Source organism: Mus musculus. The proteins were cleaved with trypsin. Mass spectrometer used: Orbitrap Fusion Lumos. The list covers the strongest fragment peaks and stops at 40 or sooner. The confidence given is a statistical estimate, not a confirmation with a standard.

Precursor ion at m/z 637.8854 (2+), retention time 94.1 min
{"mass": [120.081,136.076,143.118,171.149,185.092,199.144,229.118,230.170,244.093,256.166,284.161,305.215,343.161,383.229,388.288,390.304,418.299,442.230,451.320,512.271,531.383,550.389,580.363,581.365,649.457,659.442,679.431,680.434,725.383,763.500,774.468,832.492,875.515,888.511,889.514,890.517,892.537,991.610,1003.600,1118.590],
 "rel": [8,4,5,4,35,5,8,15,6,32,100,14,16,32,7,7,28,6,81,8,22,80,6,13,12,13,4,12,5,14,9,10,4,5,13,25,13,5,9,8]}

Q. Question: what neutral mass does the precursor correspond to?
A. 1273.756 Da, from (m/z − 1.00728) × 2.

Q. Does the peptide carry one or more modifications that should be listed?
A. Yes, this peptide has acetylation on the N-terminus and a TMTpro tag on K9.

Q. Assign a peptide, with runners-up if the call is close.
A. (ac)-AAVVENVVK(tmtpro) (firm, 99%)

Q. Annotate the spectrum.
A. 284.161 (b3); 451.320 (y1); 550.389 (y2); 185.092 (b2); 383.229 (b4); 256.166 (a3); 343.161 (int. VEN); 305.215 (cleaved tag); 763.500 (y4); 581.365 (y8++); 892.537 (y5); 649.457 (y3); 229.118 (int. VE); 512.271 (b5); 244.093 (int. EN); 442.230 (int. VVEN); 725.383 (b7); 991.610 (y6); 199.144 (int. VV); 171.149 (int. VV-CO); 875.515 (y5-NH3)
Apparently also in the isolation window: (tmtpro)-ILQDGGLQVVEK(tmtpro), 3+, precursor 636.39. Ions: 531.383 (b2); 580.363 (y2); 659.442 (b3); 679.431 (y3); 774.468 (b4); 888.511 (b6)